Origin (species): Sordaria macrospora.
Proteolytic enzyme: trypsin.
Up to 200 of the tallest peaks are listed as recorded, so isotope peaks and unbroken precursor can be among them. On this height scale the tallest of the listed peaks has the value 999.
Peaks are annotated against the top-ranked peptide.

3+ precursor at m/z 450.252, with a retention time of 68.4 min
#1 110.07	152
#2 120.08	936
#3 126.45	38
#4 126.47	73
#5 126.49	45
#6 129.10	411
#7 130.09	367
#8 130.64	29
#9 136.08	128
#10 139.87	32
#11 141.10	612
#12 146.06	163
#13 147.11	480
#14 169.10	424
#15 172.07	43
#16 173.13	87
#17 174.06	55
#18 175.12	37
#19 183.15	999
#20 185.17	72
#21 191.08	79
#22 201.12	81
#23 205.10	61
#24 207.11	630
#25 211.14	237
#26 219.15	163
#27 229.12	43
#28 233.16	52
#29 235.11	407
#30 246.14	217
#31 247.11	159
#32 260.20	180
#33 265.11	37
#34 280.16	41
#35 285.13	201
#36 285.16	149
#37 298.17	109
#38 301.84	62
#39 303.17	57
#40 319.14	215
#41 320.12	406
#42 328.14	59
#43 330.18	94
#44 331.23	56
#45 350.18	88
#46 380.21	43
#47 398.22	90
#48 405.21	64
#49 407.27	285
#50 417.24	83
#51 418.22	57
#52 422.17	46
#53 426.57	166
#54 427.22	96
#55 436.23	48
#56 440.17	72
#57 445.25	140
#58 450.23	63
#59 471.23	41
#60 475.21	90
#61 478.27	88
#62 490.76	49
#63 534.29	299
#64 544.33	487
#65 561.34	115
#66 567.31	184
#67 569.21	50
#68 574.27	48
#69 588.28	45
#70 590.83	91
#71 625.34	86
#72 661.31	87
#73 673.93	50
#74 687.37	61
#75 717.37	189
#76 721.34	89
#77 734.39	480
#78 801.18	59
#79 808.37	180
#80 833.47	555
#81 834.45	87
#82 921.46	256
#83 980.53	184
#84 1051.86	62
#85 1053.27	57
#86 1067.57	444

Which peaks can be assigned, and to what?
183.15 int PI-CO, 120.08 imm F, 207.11 int SF-CO, 141.10 a2+, 833.47 y6+, 544.33 y4+, 147.11 y1+, 734.39 y5+, 1067.57 y8+, 169.10 b2+, 129.10 y1-H2O+, 235.11 int SF, 130.09 y1-NH3+, 534.29 y8++, 407.27 y3+, 211.14 int PI, 285.13 int HF, 717.37 y5-NH3+, 980.53 y7+, 260.20 y2+, 426.57 y10+++, 110.07 imm H, 445.25 int PISF, 298.17 int PIS, 590.83 y9++, 398.22 int HFI, 475.21 int W[Trp->Kynurenin]HF, 173.13 int IS-CO, 417.24 y6++, 201.12 int IS, 328.14 int W[Trp->Kynurenin]H, 490.76 y7++, 280.16 int PIS-H2O

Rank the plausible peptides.
APISFVW[Trp->Kynurenin]HFIK, fairly high